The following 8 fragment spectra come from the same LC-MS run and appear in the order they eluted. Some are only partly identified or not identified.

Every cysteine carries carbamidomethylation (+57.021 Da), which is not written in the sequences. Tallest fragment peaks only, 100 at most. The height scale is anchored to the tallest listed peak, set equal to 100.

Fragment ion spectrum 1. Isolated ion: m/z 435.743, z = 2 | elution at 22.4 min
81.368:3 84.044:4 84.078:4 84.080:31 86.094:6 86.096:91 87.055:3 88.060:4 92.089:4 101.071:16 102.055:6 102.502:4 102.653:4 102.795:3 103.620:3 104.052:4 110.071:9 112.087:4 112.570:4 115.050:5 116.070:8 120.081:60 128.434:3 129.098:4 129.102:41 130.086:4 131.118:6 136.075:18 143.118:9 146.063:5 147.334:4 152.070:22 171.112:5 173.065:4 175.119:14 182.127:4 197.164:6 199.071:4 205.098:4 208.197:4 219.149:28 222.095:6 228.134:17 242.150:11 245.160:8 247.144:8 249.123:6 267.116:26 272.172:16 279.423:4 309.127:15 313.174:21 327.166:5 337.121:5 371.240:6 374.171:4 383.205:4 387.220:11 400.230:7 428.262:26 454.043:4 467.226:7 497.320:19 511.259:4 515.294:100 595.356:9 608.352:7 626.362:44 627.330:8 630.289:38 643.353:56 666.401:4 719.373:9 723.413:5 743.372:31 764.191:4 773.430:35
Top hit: GGLQSGVRP
Confidence: 99%
Other possibilities: nothing close
Formula: C36H63N13O12 | Cleavages seen: 7 of 8 | Measured neutral mass: 869.471 Da
Annotated peaks:
mz,ion
116.070,y1
272.172,y2
371.240,y3
428.262,y4
515.294,y5
643.353,y6
115.050,b2
228.134,b3
313.174,y6-H2O²⁺
87.055,a2
400.230,int. SGVR
84.044,Q-NH3 immonium
86.096,L/I immonium
101.071,Q immonium
112.087,R-NH3 immonium

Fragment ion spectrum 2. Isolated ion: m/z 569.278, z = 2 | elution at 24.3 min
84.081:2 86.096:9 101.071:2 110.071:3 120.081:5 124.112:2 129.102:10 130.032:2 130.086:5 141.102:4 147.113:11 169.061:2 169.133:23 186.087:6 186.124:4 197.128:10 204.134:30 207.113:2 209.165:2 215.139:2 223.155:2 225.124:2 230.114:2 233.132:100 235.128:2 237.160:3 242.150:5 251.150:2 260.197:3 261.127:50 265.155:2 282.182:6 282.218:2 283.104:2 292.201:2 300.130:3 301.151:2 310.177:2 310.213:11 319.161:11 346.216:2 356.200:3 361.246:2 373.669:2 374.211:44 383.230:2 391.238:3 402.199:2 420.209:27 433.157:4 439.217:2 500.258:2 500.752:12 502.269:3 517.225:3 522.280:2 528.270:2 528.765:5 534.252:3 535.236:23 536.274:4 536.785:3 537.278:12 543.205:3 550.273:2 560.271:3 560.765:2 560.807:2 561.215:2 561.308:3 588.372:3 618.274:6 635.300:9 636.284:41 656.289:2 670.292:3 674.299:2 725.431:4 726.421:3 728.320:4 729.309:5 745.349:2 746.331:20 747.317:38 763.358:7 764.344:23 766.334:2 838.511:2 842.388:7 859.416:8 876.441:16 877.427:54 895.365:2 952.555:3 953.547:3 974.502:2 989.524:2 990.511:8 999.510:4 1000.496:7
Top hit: M[Oxidation]LLQTN[Deamidated]TDGK
Confidence: 99%
Other possibilities: nothing close
Formula: C46H80N12O19S | Cleavages seen: 9 of 9 | Measured neutral mass: 1136.541 Da
Annotated peaks:
mz,ion
147.113,y1
204.134,y2
319.161,y3
420.209,y4
535.236,y5
636.284,y6
764.344,y7
877.427,y8
439.217,y8²⁺
990.511,y9
261.127,b2
374.211,b3
502.269,b4
129.102,y1-H2O
130.086,y1-NH3
186.124,y2-H2O
301.151,y3-H2O
402.199,y4-H2O
517.225,y5-H2O
618.274,y6-H2O
746.331,y7-H2O
747.317,y7-NH3
373.669,y7-H2O²⁺
859.416,y8-H2O
197.128,b2-CH4SO
310.213,b3-CH4SO
356.200,b3-H2O
233.132,a2
346.216,a3
537.278,prec-CH4SO²⁺
560.271,prec-H2O²⁺
560.765,prec-NH3²⁺
230.114,int. QT
242.150,int. LQ
433.157,int. TN[Deamidated]TD
84.081,K-NH3 immonium
86.096,L/I immonium
101.071,Q immonium

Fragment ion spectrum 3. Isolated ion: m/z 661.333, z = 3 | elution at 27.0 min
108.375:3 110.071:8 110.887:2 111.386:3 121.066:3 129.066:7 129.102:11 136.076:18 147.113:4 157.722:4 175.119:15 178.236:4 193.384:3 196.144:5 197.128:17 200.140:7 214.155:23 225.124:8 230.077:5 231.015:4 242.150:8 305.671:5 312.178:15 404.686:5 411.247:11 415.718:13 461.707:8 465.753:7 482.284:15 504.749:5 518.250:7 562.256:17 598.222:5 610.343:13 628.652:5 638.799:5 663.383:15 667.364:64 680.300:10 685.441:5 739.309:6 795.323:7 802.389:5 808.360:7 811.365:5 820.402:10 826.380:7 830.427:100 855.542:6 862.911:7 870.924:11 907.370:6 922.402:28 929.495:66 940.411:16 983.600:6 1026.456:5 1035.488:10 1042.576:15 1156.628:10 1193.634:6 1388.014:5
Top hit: QLTND[Dehydrated]GSQNIVYGQAVHR
Confidence: 65%
Other possibilities: QLTNDGS[Dehydrated]QNIVYGQAVHR [20%]
Too few site-determining ions to place the modification firmly.
Measured neutral mass: 1980.977 Da
Annotated peaks for the leading candidate:
mz,ion
175.119,y1
312.178,y2
411.247,y3
482.284,y4
610.343,y5
667.364,y6
830.427,y7
415.718,y7²⁺
929.495,y8
1042.576,y9
1156.628,y10
820.402,y15²⁺
870.924,y16²⁺
242.150,b2
940.411,b9
225.124,b2-NH3
680.300,b7-H2O
808.360,b8-H2O
922.402,b9-H2O
1035.488,b10-H2O
214.155,a2
110.071,H immonium
136.076,Y immonium

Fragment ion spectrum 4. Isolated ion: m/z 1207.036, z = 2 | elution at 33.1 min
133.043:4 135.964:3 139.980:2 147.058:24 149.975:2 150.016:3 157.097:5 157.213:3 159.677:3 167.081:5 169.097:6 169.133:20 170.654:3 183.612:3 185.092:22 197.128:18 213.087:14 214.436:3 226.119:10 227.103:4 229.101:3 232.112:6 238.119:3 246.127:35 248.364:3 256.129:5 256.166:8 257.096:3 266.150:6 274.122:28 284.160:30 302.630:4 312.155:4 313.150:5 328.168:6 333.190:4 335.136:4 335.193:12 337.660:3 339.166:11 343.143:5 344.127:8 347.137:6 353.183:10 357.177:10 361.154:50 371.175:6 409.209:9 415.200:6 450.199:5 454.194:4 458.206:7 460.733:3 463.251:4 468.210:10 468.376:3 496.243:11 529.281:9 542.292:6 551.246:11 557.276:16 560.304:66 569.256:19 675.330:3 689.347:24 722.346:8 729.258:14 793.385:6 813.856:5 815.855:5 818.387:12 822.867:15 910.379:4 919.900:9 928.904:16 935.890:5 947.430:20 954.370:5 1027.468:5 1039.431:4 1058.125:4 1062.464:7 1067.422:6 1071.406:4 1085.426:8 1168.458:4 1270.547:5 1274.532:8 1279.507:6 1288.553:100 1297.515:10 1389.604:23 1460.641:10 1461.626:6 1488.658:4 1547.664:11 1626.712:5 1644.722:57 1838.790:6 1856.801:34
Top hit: no peptide assigned
Measured neutral mass: 2412.057 Da

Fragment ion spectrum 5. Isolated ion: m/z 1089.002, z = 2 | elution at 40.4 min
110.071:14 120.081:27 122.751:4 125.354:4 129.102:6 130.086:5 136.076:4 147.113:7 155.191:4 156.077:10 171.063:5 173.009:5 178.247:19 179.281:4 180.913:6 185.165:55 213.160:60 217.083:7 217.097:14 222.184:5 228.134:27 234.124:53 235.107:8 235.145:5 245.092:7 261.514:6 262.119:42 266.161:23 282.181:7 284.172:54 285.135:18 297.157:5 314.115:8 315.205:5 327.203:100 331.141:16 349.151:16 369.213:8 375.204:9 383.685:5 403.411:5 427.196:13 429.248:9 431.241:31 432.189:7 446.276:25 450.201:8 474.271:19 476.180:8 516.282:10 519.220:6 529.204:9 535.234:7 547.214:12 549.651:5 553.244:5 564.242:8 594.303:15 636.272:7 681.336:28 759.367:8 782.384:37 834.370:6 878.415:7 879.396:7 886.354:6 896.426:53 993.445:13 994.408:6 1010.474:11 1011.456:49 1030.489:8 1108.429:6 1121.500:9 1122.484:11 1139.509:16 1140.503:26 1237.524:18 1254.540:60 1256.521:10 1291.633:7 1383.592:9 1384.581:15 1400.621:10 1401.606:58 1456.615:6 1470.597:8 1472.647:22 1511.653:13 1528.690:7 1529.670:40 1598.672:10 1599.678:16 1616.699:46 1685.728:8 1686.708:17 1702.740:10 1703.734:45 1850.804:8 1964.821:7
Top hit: VLNFSSGAFNEN[Deamidated]NTSYFHK
Confidence: 80%
Other possibilities: VLNFSSGAFN[Deamidated]ENNTSYFHK [20%]
Too few site-determining ions to place the modification firmly.
Measured neutral mass: 2175.989 Da
Annotated peaks for the leading candidate:
mz,ion
147.113,y1
284.172,y2
431.241,y3
594.303,y4
681.336,y5
782.384,y6
896.426,y7
1011.456,y8
1140.503,y9
1254.540,y10
1401.606,y11
1472.647,y12
1529.670,y13
1616.699,y14
1703.734,y15
1850.804,y16
213.160,b2
327.203,b3
474.271,b4
129.102,y1-H2O
130.086,y1-NH3
266.161,y2-H2O
878.415,y7-H2O
879.396,y7-NH3
993.445,y8-H2O
1122.484,y9-H2O
1237.524,y10-NH3
1383.592,y11-H2O
1384.581,y11-NH3
1511.653,y13-H2O
1599.678,y14-NH3
1685.728,y15-H2O
1686.708,y15-NH3
759.367,b8-NH3
185.165,a2
446.276,a4
217.097,int. FS-H2O
228.134,int. LN
234.124,int. NF-CO
235.107,int. FS
262.119,int. NF
285.135,int. FH
331.141,int. NFS-H2O
349.151,int. NFS
375.204,int. LNF
535.234,int. SYFH
110.071,H immonium
120.081,F immonium
136.076,Y immonium

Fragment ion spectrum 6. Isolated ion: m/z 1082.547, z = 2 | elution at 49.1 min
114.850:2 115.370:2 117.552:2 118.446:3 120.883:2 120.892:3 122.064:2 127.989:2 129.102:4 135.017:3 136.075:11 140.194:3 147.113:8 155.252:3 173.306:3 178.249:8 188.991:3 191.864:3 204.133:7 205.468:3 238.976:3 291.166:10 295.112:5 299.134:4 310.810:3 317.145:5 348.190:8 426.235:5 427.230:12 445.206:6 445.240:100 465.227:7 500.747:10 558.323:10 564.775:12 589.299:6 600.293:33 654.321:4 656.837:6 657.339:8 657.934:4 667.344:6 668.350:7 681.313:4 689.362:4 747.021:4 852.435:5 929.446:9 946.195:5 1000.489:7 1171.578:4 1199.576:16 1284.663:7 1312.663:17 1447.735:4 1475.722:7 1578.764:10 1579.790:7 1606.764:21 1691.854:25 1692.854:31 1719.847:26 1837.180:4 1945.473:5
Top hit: [Delta:H(2)C(2)]-DLRNEGFAAQAIYMIPGSGK
Confidence: 45%
Other possibilities: nothing close
Measured neutral mass: 2163.079 Da
Annotated peaks:
mz,ion
147.113,y1
204.133,y2
291.166,y3
348.190,y4
445.240,y5
558.323,y6
689.362,y7
852.435,y8
654.321,b5
929.446,b8
1000.489,b9
564.775,b10²⁺
1199.576,b11
600.293,b11²⁺
1312.663,b12
656.837,b12²⁺
1475.722,b13
1606.764,b14
1719.847,b15
129.102,y1-H2O
427.230,y5-H2O
1171.578,a11
1284.663,a12
1447.735,a13
1578.764,a14
1691.854,a15
295.112,int. YM
299.134,int. PGSG
136.075,Y immonium
657.339,b12²⁺ M+1
1692.854,a15 M+1

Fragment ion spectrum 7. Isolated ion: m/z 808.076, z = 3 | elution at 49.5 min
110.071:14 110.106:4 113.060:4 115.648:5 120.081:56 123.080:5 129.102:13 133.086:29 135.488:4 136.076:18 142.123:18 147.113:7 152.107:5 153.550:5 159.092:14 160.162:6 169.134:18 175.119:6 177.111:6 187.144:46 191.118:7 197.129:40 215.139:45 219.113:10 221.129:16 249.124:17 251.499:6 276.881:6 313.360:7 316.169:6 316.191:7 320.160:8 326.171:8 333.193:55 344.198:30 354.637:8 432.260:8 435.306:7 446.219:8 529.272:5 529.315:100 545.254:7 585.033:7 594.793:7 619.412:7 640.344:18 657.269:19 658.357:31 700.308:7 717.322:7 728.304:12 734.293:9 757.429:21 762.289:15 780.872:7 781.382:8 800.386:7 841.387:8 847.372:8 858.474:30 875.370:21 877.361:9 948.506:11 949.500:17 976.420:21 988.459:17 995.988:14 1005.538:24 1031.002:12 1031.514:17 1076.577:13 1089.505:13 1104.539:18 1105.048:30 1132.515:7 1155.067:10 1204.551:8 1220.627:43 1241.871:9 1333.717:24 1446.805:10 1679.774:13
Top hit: ITFAADGM[Oxidation]H[Oxidation]IIGSAFTVEPVWK
Confidence: 70%
Other possibilities: nothing close
Measured neutral mass: 2421.206 Da
Annotated peaks:
mz,ion
147.113,y1
333.193,y2
432.260,y3
529.315,y4
658.357,y5
757.429,y6
858.474,y7
1005.538,y8
1076.577,y9
1220.627,y11
1333.717,y12
1446.805,y13
1031.002,y19²⁺
1104.539,y20²⁺
1155.067,y21²⁺
215.139,b2
976.420,b9
1089.505,b10
545.254,b10²⁺
995.988,b19²⁺
129.102,y1-H2O
316.169,y2-NH3
640.344,y5-H2O
197.129,b2-H2O
344.198,b3-H2O
187.144,a2
191.118,int. FA-CO
219.113,int. FA
221.129,int. TF-CO
249.124,int. TF
320.160,int. TFA
326.171,int. VEP
110.071,H immonium
120.081,F immonium
159.092,W immonium
1105.048,y20²⁺ M+1

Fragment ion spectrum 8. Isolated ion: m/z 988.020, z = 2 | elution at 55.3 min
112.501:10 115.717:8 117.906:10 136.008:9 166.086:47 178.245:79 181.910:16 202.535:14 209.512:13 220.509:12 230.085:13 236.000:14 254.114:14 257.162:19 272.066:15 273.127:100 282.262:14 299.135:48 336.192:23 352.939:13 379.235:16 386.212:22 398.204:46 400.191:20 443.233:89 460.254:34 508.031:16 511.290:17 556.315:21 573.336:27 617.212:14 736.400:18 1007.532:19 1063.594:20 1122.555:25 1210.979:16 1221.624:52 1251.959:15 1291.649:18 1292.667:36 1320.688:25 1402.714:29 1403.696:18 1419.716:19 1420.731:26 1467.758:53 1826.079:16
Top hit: [Delta:H(2)C(2)]-VM[Oxidation]LGIQGGDVLNYINAQK
Confidence: 40%
Other possibilities: nothing close
Measured neutral mass: 1974.025 Da
Annotated peaks:
mz,ion
460.254,y4
573.336,y5
736.400,y6
1291.649,y12
1419.716,y13
273.127,b2
386.212,b3
443.233,b4
556.315,b5
1402.714,b13
257.162,y2-H2O
379.235,b4-CH4SO
1221.624,b12-H2O
1420.731,y13 M+1

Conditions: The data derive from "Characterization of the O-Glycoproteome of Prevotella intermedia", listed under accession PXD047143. Sample origin: Prevotella intermedia ATCC 25611 = DSM 20706. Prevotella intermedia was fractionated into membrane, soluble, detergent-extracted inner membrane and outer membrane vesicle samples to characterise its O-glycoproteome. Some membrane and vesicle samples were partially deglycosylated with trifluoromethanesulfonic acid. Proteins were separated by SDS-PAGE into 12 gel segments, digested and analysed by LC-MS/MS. Sample conditions: strain: ATCC 25611. The digestion used trypsin. Which instrument? Orbitrap Fusion Lumos.